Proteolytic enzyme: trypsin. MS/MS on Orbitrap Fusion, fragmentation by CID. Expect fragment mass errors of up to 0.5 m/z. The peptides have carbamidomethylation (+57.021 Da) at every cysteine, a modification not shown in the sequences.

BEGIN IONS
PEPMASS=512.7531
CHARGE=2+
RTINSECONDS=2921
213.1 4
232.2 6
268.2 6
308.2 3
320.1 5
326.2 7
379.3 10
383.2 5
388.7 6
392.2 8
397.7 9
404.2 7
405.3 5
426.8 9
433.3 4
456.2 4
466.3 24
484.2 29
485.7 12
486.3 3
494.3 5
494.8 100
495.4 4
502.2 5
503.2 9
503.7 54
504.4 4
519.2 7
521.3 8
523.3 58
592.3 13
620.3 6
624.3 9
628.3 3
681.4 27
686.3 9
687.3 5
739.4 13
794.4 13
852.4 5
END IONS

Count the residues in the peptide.
10 residues in total.

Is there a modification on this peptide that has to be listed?
No, there is none to report.

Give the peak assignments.
y(2)	232.2
y(3)	379.3
y(4)	466.3
y(5)	523.3
y(6)	624.3
y(7)	681.4
y(8)	794.4
y(8)^2	397.7
b(5)	502.2
b(2)-18	213.1
b(3)-18	326.2
b(4)-18	383.2
b(5)-18	484.2
b(7)-18	628.3
parent-18^2	503.7

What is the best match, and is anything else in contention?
{"ETLGTGSFGR": "99%"}

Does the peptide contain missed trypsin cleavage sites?
There are none.